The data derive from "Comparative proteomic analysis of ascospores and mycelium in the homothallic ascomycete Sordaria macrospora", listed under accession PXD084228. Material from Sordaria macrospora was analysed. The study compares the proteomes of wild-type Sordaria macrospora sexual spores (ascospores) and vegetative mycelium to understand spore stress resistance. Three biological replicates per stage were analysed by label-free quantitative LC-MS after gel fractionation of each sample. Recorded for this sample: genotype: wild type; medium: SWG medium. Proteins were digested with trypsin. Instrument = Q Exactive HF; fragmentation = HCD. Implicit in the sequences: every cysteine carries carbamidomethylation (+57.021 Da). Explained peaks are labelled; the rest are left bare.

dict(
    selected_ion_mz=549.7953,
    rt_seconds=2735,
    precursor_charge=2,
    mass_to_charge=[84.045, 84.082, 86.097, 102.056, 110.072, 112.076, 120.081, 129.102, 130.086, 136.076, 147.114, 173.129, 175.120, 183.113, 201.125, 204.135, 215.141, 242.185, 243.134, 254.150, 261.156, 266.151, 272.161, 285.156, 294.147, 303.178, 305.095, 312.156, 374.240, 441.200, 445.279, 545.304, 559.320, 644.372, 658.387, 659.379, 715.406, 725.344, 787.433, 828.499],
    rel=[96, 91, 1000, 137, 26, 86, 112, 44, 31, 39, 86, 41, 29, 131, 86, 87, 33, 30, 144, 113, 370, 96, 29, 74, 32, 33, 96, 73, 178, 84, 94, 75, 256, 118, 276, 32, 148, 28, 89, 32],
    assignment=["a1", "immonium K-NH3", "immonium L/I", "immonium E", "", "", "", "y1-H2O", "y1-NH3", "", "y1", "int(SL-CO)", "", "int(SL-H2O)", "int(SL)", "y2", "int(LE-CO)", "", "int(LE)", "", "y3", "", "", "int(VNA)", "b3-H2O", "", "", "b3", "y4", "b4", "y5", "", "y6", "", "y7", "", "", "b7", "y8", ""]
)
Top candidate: (pyro)-QSLEVNALGGK (0.99)
Modified residues: cyclisation to pyroglutamate on the N-terminus | Monoisotopic mass: 1097.5717 Da | Cleavages seen: 8 of 10 | Organism: Sordaria macrospora | Neutral mass: 1097.576 Da | Stretches of unproven order: Q1-L3